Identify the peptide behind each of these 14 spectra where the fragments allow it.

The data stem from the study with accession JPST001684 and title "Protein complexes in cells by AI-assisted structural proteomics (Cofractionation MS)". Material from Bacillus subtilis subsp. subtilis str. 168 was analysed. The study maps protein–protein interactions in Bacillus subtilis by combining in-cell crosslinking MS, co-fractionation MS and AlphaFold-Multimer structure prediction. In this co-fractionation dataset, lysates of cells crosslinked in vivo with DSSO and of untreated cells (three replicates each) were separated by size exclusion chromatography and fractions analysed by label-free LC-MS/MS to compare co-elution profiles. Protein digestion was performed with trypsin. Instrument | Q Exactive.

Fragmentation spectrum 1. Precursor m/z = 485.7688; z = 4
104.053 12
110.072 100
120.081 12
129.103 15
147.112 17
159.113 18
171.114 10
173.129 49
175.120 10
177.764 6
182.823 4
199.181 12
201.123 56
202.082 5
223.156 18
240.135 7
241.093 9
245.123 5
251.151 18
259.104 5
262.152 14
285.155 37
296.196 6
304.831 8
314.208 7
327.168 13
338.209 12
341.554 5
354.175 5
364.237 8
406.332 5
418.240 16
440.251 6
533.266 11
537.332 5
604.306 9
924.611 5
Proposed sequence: HLLLLDMHHIIADGVSR, probability 0.50 / HLLLIDMHHIIADGVSR, probability 0.35
Mass alone cannot separate the I and L versions.
Annotation (best match): immonium M at 104.053, immonium H at 110.072, y1 at 175.120, a2 at 223.156, y2-NH3 at 245.123, b2 at 251.151, y2 at 262.152, b3 at 364.237, y4 at 418.240, y5 at 533.266, y6 at 604.306

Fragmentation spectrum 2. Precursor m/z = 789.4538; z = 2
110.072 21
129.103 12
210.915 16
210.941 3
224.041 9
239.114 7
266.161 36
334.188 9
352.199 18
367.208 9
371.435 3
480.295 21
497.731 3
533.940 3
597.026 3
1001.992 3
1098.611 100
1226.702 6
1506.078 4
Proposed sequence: ITHKPVVTSPETIR, probability 0.60 / none of these, probability 0.40
Annotation: immonium H at 110.072, internal TH at 239.114, internal HK at 266.161, b3-H2O at 334.188, b3 at 352.199, internal THK at 367.208, b4 at 480.295, y10 at 1098.611, y11 at 1226.702

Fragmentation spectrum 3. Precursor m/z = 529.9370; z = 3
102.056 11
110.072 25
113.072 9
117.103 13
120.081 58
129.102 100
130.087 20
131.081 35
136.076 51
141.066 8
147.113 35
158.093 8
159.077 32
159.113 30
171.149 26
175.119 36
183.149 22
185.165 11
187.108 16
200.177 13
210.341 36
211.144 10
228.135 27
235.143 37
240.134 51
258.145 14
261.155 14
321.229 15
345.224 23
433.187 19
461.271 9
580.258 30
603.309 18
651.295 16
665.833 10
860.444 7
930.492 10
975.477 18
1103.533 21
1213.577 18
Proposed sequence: ASVVQQDEKEEGIR, probability 0.99
Annotation: immonium E at 102.056, a2 at 131.081, b2-H2O at 141.066, y1-NH3 at 158.093, b2 at 159.077, y1 at 175.119, b3-H2O at 240.134, b3 at 258.145, y3 at 345.224, y5 at 603.309, y11^2 at 665.833, y7 at 860.444, y8 at 975.477, y9 at 1103.533, y10-H2O at 1213.577

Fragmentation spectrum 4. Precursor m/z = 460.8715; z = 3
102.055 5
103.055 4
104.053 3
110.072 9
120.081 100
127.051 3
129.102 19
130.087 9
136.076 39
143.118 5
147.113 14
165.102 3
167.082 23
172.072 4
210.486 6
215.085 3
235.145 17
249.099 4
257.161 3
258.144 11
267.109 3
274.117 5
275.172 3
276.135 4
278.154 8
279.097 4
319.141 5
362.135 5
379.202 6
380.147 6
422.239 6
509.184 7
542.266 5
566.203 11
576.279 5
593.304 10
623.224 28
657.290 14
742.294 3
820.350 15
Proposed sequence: EMEHGGFGNFQK, probability 0.90
Annotation: a1 at 102.055, immonium M at 104.053, immonium H at 110.072, immonium F at 120.081, y1-H2O at 129.102, y1-NH3 at 130.087, y1 at 147.113, internal GN at 172.072, internal EH-H2O at 249.099, y2-H2O at 257.161, y2-NH3 at 258.144, internal EH at 267.109, y2 at 275.172, internal FQ at 276.135, internal FGN at 319.141, a3 at 362.135, y3 at 422.239, b4-H2O at 509.184, b5-H2O at 566.203, y5-NH3 at 576.279, y5 at 593.304, b6-H2O at 623.224

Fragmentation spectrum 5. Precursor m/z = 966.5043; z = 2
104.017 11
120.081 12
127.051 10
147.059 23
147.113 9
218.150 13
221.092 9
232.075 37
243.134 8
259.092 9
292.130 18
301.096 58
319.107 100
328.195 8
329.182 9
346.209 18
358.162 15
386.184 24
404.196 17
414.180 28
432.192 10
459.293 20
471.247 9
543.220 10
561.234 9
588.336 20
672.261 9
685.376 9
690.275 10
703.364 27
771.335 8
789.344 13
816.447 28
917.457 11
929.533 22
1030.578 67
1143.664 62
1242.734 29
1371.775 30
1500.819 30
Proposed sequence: C[+71.0371]GSIEEVITLIDELQAK, probability 0.90
Annotation: a1 at 147.059, y1 at 147.113, y2 at 218.150, b2 at 232.075, internal IE at 243.134, internal EE at 259.092, b3-H2O at 301.096, b3 at 319.107, y3-NH3 at 329.182, y3 at 346.209, internal EEV at 358.162, a4 at 404.196, b4-H2O at 414.180, b4 at 432.192, y4 at 459.293, internal IEEV at 471.247, b5-H2O at 543.220, b5 at 561.234, y5 at 588.336, b6-H2O at 672.261, b6 at 690.275, y6 at 703.364, b7-H2O at 771.335, b7 at 789.344, y7 at 816.447, y8 at 929.533, y9 at 1030.578, y10 at 1143.664, y11 at 1242.734, y12 at 1371.775, y13 at 1500.819

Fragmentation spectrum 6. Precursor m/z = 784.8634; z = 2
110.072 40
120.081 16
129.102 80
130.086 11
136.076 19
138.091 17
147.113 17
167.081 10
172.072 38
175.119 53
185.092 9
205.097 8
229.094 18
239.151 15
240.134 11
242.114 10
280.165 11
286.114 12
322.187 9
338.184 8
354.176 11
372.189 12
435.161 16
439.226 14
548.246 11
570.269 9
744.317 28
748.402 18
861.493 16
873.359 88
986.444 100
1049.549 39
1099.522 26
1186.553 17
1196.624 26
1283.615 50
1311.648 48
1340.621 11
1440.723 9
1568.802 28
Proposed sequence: NGGGPSLIEC[+71.0371]MTYR, probability 0.90
Annotation: immonium Y at 136.076, internal PS-H2O at 167.081, b2 at 172.072, y1 at 175.119, internal PS at 185.092, b3 at 229.094, internal GPS at 242.114, b4 at 286.114, y2 at 338.184, y3 at 439.226, y4 at 570.269, y5 at 744.317, y6 at 873.359, y7 at 986.444, y8 at 1099.522, y9 at 1186.553, y10 at 1283.615, y11 at 1340.621

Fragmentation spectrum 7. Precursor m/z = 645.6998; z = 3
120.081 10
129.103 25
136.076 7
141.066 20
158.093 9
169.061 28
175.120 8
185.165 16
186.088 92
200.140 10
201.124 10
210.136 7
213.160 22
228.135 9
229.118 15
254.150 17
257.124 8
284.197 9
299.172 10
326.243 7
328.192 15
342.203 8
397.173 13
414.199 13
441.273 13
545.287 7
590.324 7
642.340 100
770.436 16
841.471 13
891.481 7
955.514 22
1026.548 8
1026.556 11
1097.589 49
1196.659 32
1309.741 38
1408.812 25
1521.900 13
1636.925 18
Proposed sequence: ANLDLVLVAANAKPPVC[+71.0371]R, probability 0.90
Annotation: a2 at 158.093, b2-NH3 at 169.061, y1 at 175.120, internal LV-CO at 185.165, b2 at 186.088, internal AK at 200.140, internal LD-CO at 201.124, internal LV at 213.160, internal NL at 228.135, internal LD at 229.118, internal AAN at 257.124, internal LVA at 284.197, b3 at 299.172, internal LVL at 326.243, internal LDL at 342.203, b4-NH3 at 397.173, b4 at 414.199, internal LDLV at 441.273, y4 at 545.287, y11-NH3^2 at 590.324, y5 at 642.340, y6 at 770.436, y7 at 841.471, y8 at 955.514, y9 at 1026.548, y10 at 1097.589, y11 at 1196.659, y12 at 1309.741, y13 at 1408.812, y14 at 1521.900, y15 at 1636.925

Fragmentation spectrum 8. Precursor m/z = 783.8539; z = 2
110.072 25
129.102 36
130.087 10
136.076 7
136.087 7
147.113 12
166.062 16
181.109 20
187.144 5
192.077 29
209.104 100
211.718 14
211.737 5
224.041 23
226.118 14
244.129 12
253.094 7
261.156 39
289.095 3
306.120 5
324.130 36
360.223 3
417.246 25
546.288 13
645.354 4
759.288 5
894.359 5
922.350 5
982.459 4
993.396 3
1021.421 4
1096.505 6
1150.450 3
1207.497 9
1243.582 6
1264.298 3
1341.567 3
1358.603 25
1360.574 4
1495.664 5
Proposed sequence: AHDFNC[+71.0371]YVEGVNK, probability 0.90
Annotation: immonium H at 110.072, y1-H2O at 129.102, y1-NH3 at 130.087, immonium Y at 136.076, y1 at 147.113, a2 at 181.109, b2 at 209.104, y2-NH3 at 244.129, internal HD at 253.094, y2 at 261.156, internal NC[+71.0371] at 289.095, b3-H2O at 306.120, b3 at 324.130, y3 at 360.223, y4 at 417.246, y5 at 546.288, y6 at 645.354, b6 at 759.288, a7 at 894.359, b7 at 922.350, y8 at 982.459, b8 at 1021.421, y9 at 1096.505, y10 at 1243.582, y11-NH3 at 1341.567, y11 at 1358.603, y12 at 1495.664

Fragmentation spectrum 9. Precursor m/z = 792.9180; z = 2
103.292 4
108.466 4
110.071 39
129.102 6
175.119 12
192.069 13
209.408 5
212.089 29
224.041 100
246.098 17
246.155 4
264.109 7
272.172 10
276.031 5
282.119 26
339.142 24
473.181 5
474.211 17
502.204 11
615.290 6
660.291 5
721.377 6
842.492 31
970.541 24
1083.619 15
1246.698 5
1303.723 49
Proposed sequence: GSHGYIQNQGLLAAR, probability 0.99
Annotation: immonium H at 110.071, y1 at 175.119, y2 at 246.155, b3-H2O at 264.109, b3 at 282.119, b4 at 339.142, a5 at 474.211, b5 at 502.204, b6 at 615.290, y8 at 842.492, y9 at 970.541, y10 at 1083.619, y11 at 1246.698, y12 at 1303.723

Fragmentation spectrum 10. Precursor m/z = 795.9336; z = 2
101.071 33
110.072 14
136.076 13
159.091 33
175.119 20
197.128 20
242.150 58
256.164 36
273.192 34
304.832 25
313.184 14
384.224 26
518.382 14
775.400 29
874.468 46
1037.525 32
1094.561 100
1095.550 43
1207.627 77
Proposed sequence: AALQLGYVQSNVTAR, probability 0.99
Annotation: immonium Q at 101.071, immonium Y at 136.076, y1 at 175.119, internal LQ at 242.150, b3 at 256.164, internal ALQ at 313.184, b4 at 384.224, y7 at 775.400, y8 at 874.468, y9 at 1037.525, y10 at 1094.561, y11 at 1207.627

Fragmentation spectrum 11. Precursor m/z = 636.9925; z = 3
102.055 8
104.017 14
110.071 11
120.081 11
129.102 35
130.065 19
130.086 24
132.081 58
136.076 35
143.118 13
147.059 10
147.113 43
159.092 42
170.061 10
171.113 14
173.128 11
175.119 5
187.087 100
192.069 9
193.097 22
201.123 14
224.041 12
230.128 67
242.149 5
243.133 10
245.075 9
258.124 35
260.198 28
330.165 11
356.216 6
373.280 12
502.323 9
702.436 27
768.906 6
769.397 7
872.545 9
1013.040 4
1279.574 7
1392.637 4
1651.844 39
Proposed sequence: AWDNRYGC[+71.0371]GLSIELLK, probability 0.90
Annotation: immonium E at 102.055, y1-H2O at 129.102, y1-NH3 at 130.086, immonium Y at 136.076, internal GL-CO at 143.118, y1 at 147.113, immonium W at 159.092, internal GL at 171.113, internal LS-CO at 173.128, internal LS at 201.123, a2 at 230.128, internal IE at 243.133, b2 at 258.124, y2 at 260.198, internal SIE at 330.165, internal IEL at 356.216, y3 at 373.280, y4 at 502.323, y6 at 702.436, y13^2 at 768.906, y8 at 872.545, y14 at 1651.844

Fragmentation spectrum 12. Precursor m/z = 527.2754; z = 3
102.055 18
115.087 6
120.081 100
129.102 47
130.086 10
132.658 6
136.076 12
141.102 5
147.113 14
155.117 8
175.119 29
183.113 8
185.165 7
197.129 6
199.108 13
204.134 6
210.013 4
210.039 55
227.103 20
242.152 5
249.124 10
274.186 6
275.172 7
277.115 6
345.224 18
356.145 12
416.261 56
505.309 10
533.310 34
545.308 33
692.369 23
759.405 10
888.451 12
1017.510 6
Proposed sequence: KYGLAPEEFEAAVR, probability 0.99
Annotation: immonium E at 102.055, immonium F at 120.081, immonium Y at 136.076, y1 at 175.119, internal PE-CO at 199.108, internal PE at 227.103, internal GLA at 242.152, y2 at 274.186, y3 at 345.224, internal PEE at 356.145, y4 at 416.261, b5 at 533.310, y5 at 545.308, y6 at 692.369, b7 at 759.405, b8 at 888.451, b9-H2O at 1017.510

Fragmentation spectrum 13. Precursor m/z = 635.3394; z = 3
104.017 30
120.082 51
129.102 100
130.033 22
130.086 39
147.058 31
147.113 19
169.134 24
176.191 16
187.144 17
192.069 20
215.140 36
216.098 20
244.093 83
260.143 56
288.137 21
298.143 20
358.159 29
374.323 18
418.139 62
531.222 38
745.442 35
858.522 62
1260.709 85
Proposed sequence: IC[+71.0371]DQISDSILDEILKK, probability 0.90
Annotation: y1-H2O at 129.102, y1-NH3 at 130.086, y1 at 147.113, a2 at 260.143, b2 at 288.137, internal LDE at 358.159, internal C[+71.0371]DQ at 418.139, b4 at 531.222, y6 at 745.442, y7 at 858.522, y11 at 1260.709

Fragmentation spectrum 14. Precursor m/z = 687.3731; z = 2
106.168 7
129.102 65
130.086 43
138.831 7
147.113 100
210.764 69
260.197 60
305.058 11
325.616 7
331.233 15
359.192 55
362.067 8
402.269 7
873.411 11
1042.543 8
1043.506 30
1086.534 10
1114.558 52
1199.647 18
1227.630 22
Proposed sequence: TRQQEETVAALK, probability 0.90
Annotation: y1-H2O at 129.102, y1-NH3 at 130.086, y1 at 147.113, y2 at 260.197, y3 at 331.233, y4 at 402.269, b7 at 873.411, b9 at 1043.506, b10 at 1114.558, b11 at 1227.630